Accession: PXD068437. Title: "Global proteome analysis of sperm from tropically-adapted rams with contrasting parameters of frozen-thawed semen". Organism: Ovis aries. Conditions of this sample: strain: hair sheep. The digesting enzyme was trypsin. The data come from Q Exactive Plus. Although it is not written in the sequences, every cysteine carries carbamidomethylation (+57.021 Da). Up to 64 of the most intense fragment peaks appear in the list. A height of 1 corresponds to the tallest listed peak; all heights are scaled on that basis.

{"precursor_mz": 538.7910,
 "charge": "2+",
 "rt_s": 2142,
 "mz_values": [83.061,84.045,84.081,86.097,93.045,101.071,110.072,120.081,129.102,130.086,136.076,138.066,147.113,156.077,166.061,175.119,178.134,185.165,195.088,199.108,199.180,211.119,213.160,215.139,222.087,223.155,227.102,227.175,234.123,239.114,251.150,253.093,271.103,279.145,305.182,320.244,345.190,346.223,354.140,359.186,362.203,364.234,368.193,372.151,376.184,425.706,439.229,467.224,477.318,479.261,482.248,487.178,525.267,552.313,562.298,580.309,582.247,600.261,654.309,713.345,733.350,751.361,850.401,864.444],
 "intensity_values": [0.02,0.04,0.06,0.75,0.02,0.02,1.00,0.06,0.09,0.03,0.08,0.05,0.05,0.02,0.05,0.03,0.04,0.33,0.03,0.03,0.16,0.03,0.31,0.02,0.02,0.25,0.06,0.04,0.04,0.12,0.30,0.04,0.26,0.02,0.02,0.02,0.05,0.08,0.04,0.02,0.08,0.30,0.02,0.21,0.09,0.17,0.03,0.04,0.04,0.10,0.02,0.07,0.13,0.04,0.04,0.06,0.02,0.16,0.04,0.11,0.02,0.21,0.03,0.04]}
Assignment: ILHILDTHD, near certain, 99%
Mass error: +1.1 ppm; Explained intensity: 64%; Cleavages seen: 7 of 8; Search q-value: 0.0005; Termini: one end was not made by the enzyme
Fragment ions:
m/z 271.103: y2
m/z 372.151: y3
m/z 487.178: y4
m/z 600.261: y5
m/z 713.345: y6
m/z 850.401: y7
m/z 425.706: y7++
m/z 482.248: y8++
m/z 227.175: b2
m/z 364.234: b3
m/z 477.318: b4
m/z 253.093: y2-H2O
m/z 354.140: y3-H2O
m/z 582.247: y5-H2O
m/z 346.223: b3-H2O
m/z 199.180: a2
m/z 211.119: internal TH-CO
m/z 223.155: internal LH-CO
m/z 239.114: internal TH
m/z 251.150: internal LH
m/z 467.224: internal LDTH
m/z 479.261: internal HILD
m/z 86.097: imm L/I
m/z 110.072: imm H